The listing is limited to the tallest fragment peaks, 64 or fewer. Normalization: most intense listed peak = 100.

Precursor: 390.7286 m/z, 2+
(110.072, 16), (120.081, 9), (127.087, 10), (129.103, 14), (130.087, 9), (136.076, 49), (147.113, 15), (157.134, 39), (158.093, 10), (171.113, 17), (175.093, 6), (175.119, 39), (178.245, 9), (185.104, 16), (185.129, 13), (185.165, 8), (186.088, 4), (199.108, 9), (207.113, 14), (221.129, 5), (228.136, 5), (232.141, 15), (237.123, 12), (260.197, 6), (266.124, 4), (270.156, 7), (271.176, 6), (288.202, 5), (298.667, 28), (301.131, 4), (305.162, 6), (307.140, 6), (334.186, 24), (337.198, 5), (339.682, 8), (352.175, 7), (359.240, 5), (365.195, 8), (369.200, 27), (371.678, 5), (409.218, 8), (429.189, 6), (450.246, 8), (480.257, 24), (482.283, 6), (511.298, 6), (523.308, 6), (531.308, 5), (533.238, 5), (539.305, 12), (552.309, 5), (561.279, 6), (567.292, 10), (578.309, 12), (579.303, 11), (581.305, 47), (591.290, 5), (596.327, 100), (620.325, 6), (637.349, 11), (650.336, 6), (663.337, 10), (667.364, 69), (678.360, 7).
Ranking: {"LAGGLHGR": 0.99}
Theoretical neutral mass: 779.4402 Da; Precursor error: +3.1 ppm; Matched intensity: 52%; Backbone bonds with an ion: 7 of 7; Protein match: Protein translocase subunit yajC (Moth_1693, Q2RHU4); Residues: 48-55; Cleavage: one end was not made by the enzyme
Ion assignments:
(110.072, 16) immonium H, (120.081, 9) ?, (127.087, 10) ?, (129.103, 14) ?, (130.087, 9) ?, (136.076, 49) ?, (147.113, 15) ?, (157.134, 39) a2, (158.093, 10) y1-NH3, (171.113, 17) GL internal, (175.093, 6) ?, (175.119, 39) y1, (178.245, 9) ?, (185.104, 16) ?, (185.129, 13) b2, (185.165, 8) ?, (186.088, 4) AGG internal, (199.108, 9) ?, (207.113, 14) ?, (221.129, 5) ?, (228.136, 5) GGL internal, (232.141, 15) y2, (237.123, 12) ?, (260.197, 6) ?, (266.124, 4) ?, (270.156, 7) y5²⁺, (271.176, 6) ?, (288.202, 5) ?, (298.667, 28) y6²⁺, (301.131, 4) ?, (305.162, 6) ?, (307.140, 6) ?, (334.186, 24) y7²⁺, (337.198, 5) ?, (339.682, 8) ?, (352.175, 7) y3-NH3, (359.240, 5) ?, (365.195, 8) GGLH internal, (369.200, 27) y3, (371.678, 5) ?, (409.218, 8) ?, (429.189, 6) ?, (450.246, 8) ?, (480.257, 24) ?, (482.283, 6) y4, (511.298, 6) ?, (523.308, 6) ?, (531.308, 5) b6-H2O, (533.238, 5) ?, (539.305, 12) y5, (552.309, 5) ?, (561.279, 6) ?, (567.292, 10) ?, (578.309, 12) ?, (579.303, 11) y6-NH3, (581.305, 47) ?, (591.290, 5) ?, (596.327, 100) y6, (620.325, 6) ?, (637.349, 11) ?, (650.336, 6) y7-NH3, (663.337, 10) ?, (667.364, 69) y7, (678.360, 7) ?.

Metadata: The material is from Moorella thermoacetica ATCC 39073. Sample details: strain: ATCC 39073. Protease for the digest: trypsin. The peptide ions were fragmented by HCD; the mass spectrometer was Orbitrap Fusion Lumos.